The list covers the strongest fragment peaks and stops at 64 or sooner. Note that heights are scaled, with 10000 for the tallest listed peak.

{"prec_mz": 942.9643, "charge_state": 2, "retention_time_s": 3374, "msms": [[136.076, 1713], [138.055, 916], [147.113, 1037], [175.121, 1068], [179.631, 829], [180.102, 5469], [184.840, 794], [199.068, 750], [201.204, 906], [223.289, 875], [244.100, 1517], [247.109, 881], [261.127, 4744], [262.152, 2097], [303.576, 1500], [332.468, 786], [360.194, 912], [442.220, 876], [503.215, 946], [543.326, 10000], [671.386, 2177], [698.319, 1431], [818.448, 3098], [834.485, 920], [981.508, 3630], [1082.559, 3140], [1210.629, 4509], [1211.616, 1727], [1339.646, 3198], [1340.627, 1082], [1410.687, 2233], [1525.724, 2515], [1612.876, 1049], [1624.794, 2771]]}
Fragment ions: 175.121: y1, 262.152: y2, 543.326: y5, 671.386: y6, 818.448: y7, 981.508: y8, 1082.559: y9, 1210.629: y10, 1339.646: y11, 1410.687: y12, 1525.724: y13, 1624.794: y14, 261.127: b2, 360.194: b3, 247.109: M[Oxidation]V internal, 136.076: imm(Y)
Best hit: LM[Oxidation]VDAEQTYFQPAISR (prob. 99%)
Elemental formula: C83H129N21O27S
Monoisotopic mass: 1883.9087 Da
Precursor error: +2.8 ppm
Cleavages seen: 12 of 15
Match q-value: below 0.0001
From protein: Proline dehydrogenase 1, mitochondrial (PRODH, Q148G5)
Protein's organism: Bos taurus
Residues whose order the peaks leave open: L1-M2, P12-I14

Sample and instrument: The sample under study is from Bos taurus. enzyme=trypsin. Acquisition instrument: Q Exactive HF.